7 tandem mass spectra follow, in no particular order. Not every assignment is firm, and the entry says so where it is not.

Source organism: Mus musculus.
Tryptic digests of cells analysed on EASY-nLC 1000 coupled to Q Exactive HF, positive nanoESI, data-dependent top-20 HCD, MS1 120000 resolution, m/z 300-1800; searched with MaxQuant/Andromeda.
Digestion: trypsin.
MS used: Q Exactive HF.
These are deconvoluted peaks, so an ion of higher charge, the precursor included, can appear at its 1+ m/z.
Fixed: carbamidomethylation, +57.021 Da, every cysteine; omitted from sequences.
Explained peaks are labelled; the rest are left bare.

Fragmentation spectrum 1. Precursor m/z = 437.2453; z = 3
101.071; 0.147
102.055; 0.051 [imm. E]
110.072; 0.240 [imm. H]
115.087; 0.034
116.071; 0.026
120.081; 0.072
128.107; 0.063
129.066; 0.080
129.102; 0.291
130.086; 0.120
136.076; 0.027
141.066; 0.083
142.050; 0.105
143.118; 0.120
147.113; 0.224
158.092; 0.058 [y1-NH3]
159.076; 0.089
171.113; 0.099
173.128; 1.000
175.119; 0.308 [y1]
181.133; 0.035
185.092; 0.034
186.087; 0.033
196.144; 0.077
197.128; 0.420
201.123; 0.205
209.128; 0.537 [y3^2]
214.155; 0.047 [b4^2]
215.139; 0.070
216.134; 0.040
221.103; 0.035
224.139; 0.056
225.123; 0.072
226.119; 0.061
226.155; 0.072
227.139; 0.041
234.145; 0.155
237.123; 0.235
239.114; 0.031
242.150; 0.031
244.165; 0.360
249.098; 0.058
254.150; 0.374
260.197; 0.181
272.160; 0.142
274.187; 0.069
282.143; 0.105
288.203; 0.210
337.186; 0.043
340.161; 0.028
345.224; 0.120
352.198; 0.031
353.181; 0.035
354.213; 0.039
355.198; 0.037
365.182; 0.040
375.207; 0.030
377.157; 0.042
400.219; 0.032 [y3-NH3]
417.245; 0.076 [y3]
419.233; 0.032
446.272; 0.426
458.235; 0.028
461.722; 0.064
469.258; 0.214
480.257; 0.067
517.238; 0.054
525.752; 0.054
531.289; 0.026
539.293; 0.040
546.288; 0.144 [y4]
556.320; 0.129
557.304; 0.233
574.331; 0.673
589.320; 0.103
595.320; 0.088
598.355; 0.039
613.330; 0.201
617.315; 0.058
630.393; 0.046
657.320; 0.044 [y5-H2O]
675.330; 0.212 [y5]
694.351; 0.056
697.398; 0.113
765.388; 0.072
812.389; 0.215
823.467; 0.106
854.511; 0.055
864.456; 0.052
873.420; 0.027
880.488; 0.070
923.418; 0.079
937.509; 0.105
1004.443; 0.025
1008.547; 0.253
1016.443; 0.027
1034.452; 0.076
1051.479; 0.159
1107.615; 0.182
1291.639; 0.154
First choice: KAVKHAEELER [0.55] or something else [0.45]

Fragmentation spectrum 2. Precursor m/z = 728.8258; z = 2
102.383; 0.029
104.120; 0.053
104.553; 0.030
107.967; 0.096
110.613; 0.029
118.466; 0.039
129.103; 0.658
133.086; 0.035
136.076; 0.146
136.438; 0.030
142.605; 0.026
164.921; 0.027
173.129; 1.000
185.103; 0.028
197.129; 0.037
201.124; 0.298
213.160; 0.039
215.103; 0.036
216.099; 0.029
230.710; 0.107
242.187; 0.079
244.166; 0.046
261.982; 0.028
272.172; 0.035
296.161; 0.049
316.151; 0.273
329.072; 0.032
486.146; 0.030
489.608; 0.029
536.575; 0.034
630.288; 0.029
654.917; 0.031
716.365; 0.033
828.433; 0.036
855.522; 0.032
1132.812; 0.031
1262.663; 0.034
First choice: not identified

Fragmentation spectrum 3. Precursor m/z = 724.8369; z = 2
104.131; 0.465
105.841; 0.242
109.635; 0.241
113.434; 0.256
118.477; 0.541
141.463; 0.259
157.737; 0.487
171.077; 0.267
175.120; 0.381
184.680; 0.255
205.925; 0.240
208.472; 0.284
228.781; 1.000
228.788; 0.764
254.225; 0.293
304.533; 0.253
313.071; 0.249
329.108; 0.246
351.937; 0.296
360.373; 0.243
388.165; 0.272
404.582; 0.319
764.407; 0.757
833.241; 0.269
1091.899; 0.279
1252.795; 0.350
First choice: unidentified

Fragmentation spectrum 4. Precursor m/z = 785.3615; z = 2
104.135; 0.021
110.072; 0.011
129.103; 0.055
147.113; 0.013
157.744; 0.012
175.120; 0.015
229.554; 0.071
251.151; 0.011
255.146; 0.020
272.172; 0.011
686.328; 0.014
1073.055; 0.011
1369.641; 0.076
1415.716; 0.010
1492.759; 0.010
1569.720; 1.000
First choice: unidentified

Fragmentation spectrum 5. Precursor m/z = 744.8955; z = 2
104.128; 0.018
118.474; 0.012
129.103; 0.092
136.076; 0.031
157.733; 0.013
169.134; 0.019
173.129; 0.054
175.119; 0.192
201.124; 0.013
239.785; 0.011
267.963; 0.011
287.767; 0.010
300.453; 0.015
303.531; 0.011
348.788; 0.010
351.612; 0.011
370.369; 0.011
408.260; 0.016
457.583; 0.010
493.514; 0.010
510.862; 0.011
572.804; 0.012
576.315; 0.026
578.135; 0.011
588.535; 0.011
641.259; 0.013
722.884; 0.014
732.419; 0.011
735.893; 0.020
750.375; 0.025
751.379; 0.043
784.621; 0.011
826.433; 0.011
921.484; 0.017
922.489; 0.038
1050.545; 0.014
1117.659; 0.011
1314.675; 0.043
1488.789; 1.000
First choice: none found

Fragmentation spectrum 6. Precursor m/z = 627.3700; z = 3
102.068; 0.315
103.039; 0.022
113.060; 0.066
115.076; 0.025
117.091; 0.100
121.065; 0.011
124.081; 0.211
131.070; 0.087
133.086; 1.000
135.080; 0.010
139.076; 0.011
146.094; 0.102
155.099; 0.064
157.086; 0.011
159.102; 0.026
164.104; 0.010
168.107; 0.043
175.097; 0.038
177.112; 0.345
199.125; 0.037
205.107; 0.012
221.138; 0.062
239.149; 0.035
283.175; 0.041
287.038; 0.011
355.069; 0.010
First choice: not identified

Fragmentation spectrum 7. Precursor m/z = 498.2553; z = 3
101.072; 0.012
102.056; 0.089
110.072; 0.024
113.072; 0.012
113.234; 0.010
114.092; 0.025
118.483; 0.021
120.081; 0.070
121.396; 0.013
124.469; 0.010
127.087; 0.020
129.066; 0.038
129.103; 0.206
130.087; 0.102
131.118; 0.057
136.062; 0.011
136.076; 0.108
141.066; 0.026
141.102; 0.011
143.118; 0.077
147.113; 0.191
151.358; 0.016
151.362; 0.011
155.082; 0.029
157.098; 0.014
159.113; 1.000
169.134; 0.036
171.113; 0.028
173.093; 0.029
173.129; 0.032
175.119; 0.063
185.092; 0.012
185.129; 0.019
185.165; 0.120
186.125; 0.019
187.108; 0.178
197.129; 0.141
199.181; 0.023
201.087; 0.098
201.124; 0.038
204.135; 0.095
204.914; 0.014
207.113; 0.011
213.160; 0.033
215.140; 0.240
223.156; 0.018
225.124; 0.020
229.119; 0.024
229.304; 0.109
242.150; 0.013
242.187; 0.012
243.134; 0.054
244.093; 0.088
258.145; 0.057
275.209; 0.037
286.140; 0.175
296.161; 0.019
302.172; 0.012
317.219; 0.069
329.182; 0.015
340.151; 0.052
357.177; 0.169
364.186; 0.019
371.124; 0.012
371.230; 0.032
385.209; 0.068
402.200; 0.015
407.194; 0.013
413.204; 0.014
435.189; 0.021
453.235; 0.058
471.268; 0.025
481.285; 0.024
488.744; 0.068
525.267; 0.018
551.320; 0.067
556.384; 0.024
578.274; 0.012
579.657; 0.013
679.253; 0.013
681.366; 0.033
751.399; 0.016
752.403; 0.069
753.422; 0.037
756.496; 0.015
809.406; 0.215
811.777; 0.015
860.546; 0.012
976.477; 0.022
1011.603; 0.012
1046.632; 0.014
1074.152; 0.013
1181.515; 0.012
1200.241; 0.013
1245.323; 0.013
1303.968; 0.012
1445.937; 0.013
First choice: no peptide assigned